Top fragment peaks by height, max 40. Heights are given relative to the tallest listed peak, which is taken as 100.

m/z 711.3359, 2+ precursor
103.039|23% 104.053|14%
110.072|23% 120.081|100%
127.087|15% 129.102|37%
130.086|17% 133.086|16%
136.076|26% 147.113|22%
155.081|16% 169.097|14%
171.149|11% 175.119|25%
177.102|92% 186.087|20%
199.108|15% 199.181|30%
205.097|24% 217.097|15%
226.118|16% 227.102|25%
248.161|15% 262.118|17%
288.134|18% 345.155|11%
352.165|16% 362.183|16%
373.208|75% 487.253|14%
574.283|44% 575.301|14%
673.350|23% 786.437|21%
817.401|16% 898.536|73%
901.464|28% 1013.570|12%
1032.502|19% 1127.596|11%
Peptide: GFGGAMDLVSNPEK
Reliability: almost certain
Also possible: none found
PTMs: none
Molecular formula: C61H96N16O21S
Theoretical neutral mass: 1420.6657 Da
Precursor mass error: -5.9 ppm
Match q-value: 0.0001
From protein: Succinyl-CoA:3-ketoacid-coenzyme A transferase (NCU06881, Q7S3H2)
Location: 421-434
Order not fixed by the main ion series: G1-F2, G4-A5, P12-E13
Annotation: 104.053 (Imm-M), 120.081 (Imm-F), 129.102 (y1-H2O), 130.086 (y1-NH3), 147.113 (y1), 177.102 (a2), 186.087 (internal GGA), 199.108 (internal PE-CO), 205.097 (b2), 227.102 (internal PE), 262.118 (b3), 373.208 (y3), 487.253 (y4), 574.283 (y5), 673.350 (y6), 786.437 (y7), 901.464 (y8), 1032.502 (y9)

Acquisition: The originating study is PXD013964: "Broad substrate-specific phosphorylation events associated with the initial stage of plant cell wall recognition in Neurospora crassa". organism=Neurospora crassa. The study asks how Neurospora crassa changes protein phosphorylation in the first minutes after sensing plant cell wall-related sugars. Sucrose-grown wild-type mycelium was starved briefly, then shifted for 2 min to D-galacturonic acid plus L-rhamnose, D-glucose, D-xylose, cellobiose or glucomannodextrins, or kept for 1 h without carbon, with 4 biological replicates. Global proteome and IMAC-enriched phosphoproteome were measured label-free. Sample conditions: strain: FGSC 2489; genotype: wild type; medium: Vogel's salts, pre-grown on 2% sucrose; treatment: glucomannodextrins; dose: 2 mM; time: 2 minute. Protease used: trypsin. The mass spectrometer was Q Exactive.